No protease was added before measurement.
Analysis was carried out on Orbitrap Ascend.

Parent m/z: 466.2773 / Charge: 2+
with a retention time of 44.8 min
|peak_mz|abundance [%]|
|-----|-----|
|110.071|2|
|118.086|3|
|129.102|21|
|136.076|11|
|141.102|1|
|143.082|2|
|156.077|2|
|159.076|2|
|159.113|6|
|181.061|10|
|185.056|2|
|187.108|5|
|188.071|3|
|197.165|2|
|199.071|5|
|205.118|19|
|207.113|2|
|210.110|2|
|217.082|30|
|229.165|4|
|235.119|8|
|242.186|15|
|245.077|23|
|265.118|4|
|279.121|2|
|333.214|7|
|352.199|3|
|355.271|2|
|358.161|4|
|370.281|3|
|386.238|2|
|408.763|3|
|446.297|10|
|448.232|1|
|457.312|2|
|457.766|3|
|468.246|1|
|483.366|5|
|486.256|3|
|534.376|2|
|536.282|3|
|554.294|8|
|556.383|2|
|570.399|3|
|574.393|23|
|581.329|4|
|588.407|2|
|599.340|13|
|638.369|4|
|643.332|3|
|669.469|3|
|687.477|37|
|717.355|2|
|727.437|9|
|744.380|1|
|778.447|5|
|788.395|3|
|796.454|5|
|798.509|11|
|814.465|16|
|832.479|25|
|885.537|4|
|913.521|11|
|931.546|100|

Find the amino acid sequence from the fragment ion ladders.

The neutral mass of the precursor (m/z 466.2773, 2+) is 930.540 Da.

Take water plus a proton (19.018) as the start and read the y series from the C-terminus:
y1 118.086: +99.068 = V
y2 205.118: +87.032 = S
y3 333.214: +128.096 = K
y4 446.297: +113.083 = L/I
y5 574.393: +128.096 = K
y6 687.477: +113.084 = L/I
From the last y ion up to MH+: 244.07 = possibly D + E, or M(+15.99) + P (order not shown)

Here is the b series, read from the N-terminus and starting from a proton (1.007):
b2 245.077: +244.070 = possibly D + E, or M(+15.99) + P (order not shown)
b3 358.161: +113.084 = L/I
b4 486.256: +128.095 = K
b5 599.340: +113.084 = L/I
b6 727.437: +128.097 = K
b7 814.465: +87.028 = S
(MH+ - H2O) less the final b ion: 99.07 = V

Result: <244.070>LKLKSV, incomplete where a mass is shown. L is written for L/I.

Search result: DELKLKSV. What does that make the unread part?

The gap of 244.070 is DE, calculated 244.070.
The peptide's calculated mass is 930.539 Da.

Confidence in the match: 99%
Fragment ions:
118.09: y1
187.11: y2-H2O
205.12: y2
217.08: a2
235.12: b4-NH3²⁺
242.19: internal LK
245.08: b2
333.21: y3
355.27: internal LKL
358.16: b3
370.28: internal KLK
408.76: y7²⁺
446.30: y4
457.31: internal KLKS
457.77: parent-NH3²⁺
468.25: b4-H2O
483.37: internal LKLK
486.26: b4
556.38: y5-H2O
574.39: y5
581.33: b5-H2O
599.34: b5
669.47: y6-H2O
687.48: y6
727.44: b6
796.45: b7-H2O
798.51: y7-H2O
814.47: b7
931.55: parent